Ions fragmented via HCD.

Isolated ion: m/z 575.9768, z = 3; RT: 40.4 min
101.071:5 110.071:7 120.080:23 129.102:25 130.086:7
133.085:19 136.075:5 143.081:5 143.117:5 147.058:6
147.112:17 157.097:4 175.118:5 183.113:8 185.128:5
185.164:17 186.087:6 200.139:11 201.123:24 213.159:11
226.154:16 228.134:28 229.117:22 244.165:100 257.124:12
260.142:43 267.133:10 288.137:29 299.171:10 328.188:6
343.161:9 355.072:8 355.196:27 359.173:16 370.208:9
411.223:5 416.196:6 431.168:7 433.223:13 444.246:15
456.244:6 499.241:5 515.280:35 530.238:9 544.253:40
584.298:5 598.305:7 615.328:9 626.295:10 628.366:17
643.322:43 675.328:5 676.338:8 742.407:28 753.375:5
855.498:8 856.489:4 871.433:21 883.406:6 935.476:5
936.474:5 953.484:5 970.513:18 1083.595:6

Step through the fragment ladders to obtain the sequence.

The precursor at m/z 575.9768 with charge 3+ has a neutral mass of 1724.909 Da.

Beginning at water plus a proton (19.018), read the y ions from the C-terminus:
y1 147.112: +128.094 = K
y2 244.165: +97.053 = P
y4 444.246: +200.081 = possibly A + E
y5 515.280: +71.034 = A
y6 628.366: +113.086 = L/I
y7 742.407: +114.041 = N
y8 855.498: +113.091 = L/I
y9 970.513: +115.015 = D
y10 1083.595: +113.082 = L/I
Mass difference, last y ion to MH+: 642.32 = a gap, not read here

Stepping through the b ions from the N-terminus, beginning from a proton (1.007):
b2 288.137: +287.130 = possibly M + R, or T + W
b3 359.173: +71.036 = A
b4 416.196: +57.023 = G
b5 544.253: +128.057 = Q
b6 643.322: +99.069 = V
b8 871.433: +228.111 = possibly D + L/I, or E + V, or M + P

These steps get as far as [gap 287.130]AGQVLDLNLA[gap 200.081]PK, leaving the gaps open. L is written for L/I.

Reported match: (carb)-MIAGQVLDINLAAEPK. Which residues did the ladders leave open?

(carb)-MI accounts for the 287.130 gap (calc. 287.130).
AE accounts for the 200.081 gap (calc. 200.080).
Whole peptide: calculated 1724.913 Da, measured 1724.909.

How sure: secure, 99%
What each peak is: y_1 = 147.112; y_2 = 244.165; y_4 = 444.246; y_5 = 515.280; y_6 = 628.366; y_7 = 742.407; y_8 = 855.498; y_9 = 970.513; y_10 = 1083.595; b_2 = 288.137; b_3 = 359.173; b_4 = 416.196; b_5 = 544.253; b_6 = 643.322; b_8 = 871.433; y_1-H2O = 129.102; y_1-NH3 = 130.086; y_2-H2O = 226.154; y_3-H2O = 355.196; y_9-NH3 = 953.484; b_6-NH3 = 626.295; a_1 = 147.058; a_2 = 260.142; a_6 = 615.328; int AA = 143.081; int IA = 185.128; int VL-CO = 185.164; int GQ = 186.087; int QV-CO = 200.139; int LD-CO = 201.123; int VL = 213.159; int QV = 228.134; int LD = 229.117; int AGQ = 257.124; int NLA = 299.171; int VLD = 328.188; int DIN = 343.161; int IAGQ = 370.208; int QVLD = 456.244; Imm-Q = 101.071